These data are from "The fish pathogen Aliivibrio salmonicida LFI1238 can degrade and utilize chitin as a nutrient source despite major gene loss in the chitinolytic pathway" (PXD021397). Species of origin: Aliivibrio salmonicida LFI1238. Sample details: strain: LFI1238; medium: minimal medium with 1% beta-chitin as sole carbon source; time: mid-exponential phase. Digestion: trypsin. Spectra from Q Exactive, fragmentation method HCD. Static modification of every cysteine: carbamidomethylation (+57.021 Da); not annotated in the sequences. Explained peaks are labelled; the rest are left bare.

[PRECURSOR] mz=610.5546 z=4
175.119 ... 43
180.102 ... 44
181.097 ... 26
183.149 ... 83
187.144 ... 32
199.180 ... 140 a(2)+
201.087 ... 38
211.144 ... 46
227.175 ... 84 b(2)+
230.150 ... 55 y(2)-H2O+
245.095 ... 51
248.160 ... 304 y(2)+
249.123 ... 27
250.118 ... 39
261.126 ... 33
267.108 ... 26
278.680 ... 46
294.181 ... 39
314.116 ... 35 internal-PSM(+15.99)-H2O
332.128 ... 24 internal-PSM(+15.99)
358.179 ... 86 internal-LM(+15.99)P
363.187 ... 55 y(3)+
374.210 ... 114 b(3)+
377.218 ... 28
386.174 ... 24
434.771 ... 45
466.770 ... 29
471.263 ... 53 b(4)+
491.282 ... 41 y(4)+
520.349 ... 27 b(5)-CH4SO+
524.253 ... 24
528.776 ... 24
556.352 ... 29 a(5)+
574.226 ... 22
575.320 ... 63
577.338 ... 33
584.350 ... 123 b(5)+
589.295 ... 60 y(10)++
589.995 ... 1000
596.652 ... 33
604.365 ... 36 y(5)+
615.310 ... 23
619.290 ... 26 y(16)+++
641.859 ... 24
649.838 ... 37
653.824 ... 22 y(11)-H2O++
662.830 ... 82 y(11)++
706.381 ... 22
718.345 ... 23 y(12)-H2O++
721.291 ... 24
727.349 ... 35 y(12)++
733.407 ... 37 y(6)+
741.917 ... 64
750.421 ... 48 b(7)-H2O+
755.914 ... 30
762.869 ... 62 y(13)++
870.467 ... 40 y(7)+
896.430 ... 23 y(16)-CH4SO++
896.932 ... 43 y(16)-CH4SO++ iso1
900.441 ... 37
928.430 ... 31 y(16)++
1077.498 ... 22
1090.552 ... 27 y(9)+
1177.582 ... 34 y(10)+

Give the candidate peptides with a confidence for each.
  LLM(+15.99)PLPSM(+15.99)AEFSGYHEIKDTK	99%